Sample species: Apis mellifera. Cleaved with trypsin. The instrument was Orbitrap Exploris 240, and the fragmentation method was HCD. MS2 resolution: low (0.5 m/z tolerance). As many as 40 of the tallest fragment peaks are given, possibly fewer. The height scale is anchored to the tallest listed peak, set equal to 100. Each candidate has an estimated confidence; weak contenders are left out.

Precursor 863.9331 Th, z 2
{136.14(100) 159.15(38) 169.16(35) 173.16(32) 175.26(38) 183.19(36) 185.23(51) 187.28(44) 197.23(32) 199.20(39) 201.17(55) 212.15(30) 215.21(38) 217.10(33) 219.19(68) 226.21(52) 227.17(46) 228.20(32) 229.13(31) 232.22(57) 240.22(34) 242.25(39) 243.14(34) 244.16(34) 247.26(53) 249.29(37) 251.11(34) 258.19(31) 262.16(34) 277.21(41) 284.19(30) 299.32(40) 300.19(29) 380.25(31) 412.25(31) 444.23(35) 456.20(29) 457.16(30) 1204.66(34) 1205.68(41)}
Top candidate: FVFEPQLQFFPDGR, probability 0.90
Modified residues: none; Formula: C84H115N19O21; Theoretical neutral mass: 1725.8515 Da; Precursor mass error: +0.1 ppm; Cleavages seen: 5 of 13; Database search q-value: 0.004; Protein: UDP-glucose:glycoprotein glucosyltransferase isoform X1 (LOC412198, A0A7M7ISX2); Organism: Apis mellifera
Explained peaks:
{136.14(100)(?) 159.15(38)(?) 169.16(35)(?) 173.16(32)(?) 175.26(38)(y1) 183.19(36)(?) 185.23(51)(?) 187.28(44)(?) 197.23(32)(?) 199.20(39)(?) 201.17(55)(?) 212.15(30)(?) 215.21(38)(?) 217.10(33)(?) 219.19(68)(a2) 226.21(52)(?) 227.17(46)(?) 228.20(32)(?) 229.13(31)(?) 232.22(57)(y2) 240.22(34)(?) 242.25(39)(?) 243.14(34)(?) 244.16(34)(?) 247.26(53)(b2) 249.29(37)(?) 251.11(34)(?) 258.19(31)(?) 262.16(34)(?) 277.21(41)(?) 284.19(30)(?) 299.32(40)(?) 300.19(29)(?) 380.25(31)(?) 412.25(31)(?) 444.23(35)(y4) 456.20(29)(?) 457.16(30)(?) 1204.66(34)(y10) 1205.68(41)(?)}